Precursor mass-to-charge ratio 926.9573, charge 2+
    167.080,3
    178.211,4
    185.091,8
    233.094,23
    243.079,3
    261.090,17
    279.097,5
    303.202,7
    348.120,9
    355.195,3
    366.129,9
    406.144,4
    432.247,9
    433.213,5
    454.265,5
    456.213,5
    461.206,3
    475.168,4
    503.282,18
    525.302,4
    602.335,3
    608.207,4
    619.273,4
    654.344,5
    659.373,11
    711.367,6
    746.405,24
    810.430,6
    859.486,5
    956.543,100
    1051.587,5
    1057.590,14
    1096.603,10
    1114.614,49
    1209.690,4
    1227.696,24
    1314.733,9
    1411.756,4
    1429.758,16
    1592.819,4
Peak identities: 303.202 y3 +GVK; 432.247 y4 +E; 503.282 y5 +A; 659.373 y7 +GV; 746.405 y8 +S; 859.486 y9 +I; 956.543 y10 +P; 1057.590 y11 +T; 1114.614 y12 +G; 1227.696 y13 +L; 1314.733 y14 +S; 1429.758 y15 +N[Deamidated]; 1592.819 y16 +Y; 261.090 b2 +EM; 1096.603 y12-18; 1209.690 y13-18; 1411.756 y15-18; 243.079 b2-18; 406.144 b3-18; 608.207 b5-18; 233.094 a2; 279.097 internal YN[Deamidated]; 348.120 internal YN[Deamidated]S-18; 366.129 internal YN[Deamidated]S; 454.265 internal PISGV; 525.302 internal PISGVA
Ranked matches:
* EMYN[Deamidated]SLGTPISGVAEGVK	0.99
Calculated monoisotopic mass: 1851.8924 Da | Bonds covered: 13 of 17 | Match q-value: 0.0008 | Source protein: Allophycocyanin alpha chain (apcA, P59856) | Observed mass: 1851.900 Da | Order not shown by the fragments: E1-M2, G12-V13, G16-K18

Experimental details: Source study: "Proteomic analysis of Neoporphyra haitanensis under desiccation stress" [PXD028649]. The sample is from Pyropia haitanensis. The sample: material: thalli; treatment: desiccation to 5% relative water content. The proteins were cleaved with trypsin. Tandem mass spectra were obtained on Orbitrap Fusion Lumos by means of HCD fragmentation.